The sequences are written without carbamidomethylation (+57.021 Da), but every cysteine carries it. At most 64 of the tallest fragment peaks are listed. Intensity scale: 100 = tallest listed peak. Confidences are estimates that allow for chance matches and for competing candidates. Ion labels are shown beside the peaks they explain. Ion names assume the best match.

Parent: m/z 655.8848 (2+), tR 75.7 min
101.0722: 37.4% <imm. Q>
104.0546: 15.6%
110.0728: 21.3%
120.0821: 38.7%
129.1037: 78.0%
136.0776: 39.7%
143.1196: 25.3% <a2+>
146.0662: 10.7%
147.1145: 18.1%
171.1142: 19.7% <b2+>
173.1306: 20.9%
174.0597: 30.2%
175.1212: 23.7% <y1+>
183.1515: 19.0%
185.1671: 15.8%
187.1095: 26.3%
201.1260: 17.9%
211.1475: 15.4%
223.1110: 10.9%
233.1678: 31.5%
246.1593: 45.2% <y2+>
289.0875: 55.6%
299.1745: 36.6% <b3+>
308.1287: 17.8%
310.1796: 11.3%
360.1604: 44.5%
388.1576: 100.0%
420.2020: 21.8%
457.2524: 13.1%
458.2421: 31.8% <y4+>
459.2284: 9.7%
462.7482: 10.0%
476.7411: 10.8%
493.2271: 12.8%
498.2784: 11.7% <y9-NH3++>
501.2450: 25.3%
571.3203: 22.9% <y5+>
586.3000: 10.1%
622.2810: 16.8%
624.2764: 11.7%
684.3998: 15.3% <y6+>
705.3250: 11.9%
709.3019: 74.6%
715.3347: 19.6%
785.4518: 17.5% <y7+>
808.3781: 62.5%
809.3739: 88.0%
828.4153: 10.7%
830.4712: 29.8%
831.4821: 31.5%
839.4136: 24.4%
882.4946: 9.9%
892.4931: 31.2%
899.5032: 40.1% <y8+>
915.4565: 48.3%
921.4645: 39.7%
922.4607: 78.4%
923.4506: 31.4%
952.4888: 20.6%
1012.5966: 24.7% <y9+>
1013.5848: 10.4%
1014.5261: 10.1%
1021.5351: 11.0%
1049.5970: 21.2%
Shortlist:
#1 GIQLNTILPDAR [99%]
Modifications: none; Formula: C57H99N17O18; Monoisotopic mass: 1309.7354 Da; Precursor error: +15.0 ppm; Cleavages seen: 9 of 11; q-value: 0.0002; Observed mass: 1309.755 Da; Specificity: one end was not made by the enzyme; Residues whose order the peaks leave open: G1-I2, P9-D10

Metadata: Sample organism: Homo sapiens. The sample: strain: HK-2; material: cells. Peptides were generated by digestion with trypsin. Mass spectrometer Q Exactive, fragmentation HCD.